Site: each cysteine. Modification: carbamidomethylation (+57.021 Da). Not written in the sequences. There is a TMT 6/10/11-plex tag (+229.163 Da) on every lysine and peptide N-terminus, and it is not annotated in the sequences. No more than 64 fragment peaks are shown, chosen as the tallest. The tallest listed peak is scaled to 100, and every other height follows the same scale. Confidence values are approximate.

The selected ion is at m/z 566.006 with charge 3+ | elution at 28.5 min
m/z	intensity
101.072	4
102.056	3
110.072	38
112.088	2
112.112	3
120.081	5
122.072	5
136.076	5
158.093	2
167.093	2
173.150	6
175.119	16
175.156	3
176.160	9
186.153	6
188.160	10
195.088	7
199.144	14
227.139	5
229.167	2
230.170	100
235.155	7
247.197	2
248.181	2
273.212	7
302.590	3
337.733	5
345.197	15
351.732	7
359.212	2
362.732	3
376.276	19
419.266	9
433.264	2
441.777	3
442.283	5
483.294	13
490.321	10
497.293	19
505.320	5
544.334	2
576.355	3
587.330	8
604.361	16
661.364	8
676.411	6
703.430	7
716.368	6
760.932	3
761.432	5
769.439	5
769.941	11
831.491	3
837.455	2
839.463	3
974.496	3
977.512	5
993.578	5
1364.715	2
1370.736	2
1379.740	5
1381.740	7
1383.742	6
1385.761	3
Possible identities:
#1 DKYQVNNK	confident
Modifications: only the fixed ones; Molecular formula: C67[13C]12H129N16[15N]3O21; Monoisotopic mass: 1694.9924 Da; Intensity explained: 45%; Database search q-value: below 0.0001; Protein match: Phospholipase A and acyltransferase 3 (Plaat3, Q8R3U1); Location: 72-79; Organism: Mus musculus; Precursor neutral mass: 1694.996 Da; Order not fixed by the main ion series: none
Peak annotations:
- cleaved tag, 230.170
- y1, 376.276
- b4(2+), 497.293
- y3, 604.361
- b1, 345.197
- y2, 490.321
- y3-NH3, 587.330
- b2(2+), 351.732
- y4, 703.430
- y7(2+), 676.411
- Imm-Y, 136.076
- b4, 993.578
- Imm-Q, 101.072
- y5, 831.491
- b3(2+), 433.264

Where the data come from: Sample species: Mus musculus. Sample conditions: material: skeletal muscle. The enzyme used for digestion was trypsin. Source instrument: Q Exactive HF.